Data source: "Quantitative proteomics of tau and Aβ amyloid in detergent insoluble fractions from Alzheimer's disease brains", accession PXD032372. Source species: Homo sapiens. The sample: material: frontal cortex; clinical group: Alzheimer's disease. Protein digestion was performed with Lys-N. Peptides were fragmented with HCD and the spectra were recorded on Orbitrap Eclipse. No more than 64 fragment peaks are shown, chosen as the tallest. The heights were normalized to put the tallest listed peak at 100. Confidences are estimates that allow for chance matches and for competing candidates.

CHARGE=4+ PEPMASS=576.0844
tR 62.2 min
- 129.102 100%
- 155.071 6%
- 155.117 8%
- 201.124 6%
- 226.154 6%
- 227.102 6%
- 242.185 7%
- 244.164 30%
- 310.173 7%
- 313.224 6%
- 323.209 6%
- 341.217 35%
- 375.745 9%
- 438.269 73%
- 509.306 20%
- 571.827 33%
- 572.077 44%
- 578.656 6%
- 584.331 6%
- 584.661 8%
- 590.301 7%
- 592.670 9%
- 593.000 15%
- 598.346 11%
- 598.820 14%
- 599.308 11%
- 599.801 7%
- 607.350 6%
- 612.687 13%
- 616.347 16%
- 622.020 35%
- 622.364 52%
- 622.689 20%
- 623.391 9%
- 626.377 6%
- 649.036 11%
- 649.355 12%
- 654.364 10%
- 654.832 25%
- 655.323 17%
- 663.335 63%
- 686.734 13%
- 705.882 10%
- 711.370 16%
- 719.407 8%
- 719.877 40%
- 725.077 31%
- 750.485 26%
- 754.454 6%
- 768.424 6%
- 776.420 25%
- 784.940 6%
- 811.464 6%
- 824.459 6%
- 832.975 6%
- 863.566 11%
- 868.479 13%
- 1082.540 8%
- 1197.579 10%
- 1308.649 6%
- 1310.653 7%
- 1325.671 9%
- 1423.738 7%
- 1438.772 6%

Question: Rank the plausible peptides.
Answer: KDIIRQPSEEEIIKLAPPPK
Estimated confidence: almost certain
Other possibilities: none

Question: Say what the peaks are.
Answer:
ion	m/z
y1-H2O	129.102
y2-H2O	226.154
b2-NH3	227.102
internal IK	242.185
y2	244.164
internal KLA	313.224
y3-H2O	323.209
y3	341.217
y7(2+)	375.745
y4	438.269
y5	509.306
p-NH3(4+)	571.827
p-NH3(4+) iso1	572.077
b10-NH3(2+)	590.301
b15(3+)	598.346
b10(2+)	598.820
b16(3+)	622.020
y17(3+)	649.036
b11(2+)	663.335
b12-NH3(2+)	711.370
b12(2+)	719.877
y19(3+)	725.077
y7	750.485
b6	754.454
b13(2+)	776.420
y8	863.566
b11-NH3	1308.649
b11	1325.671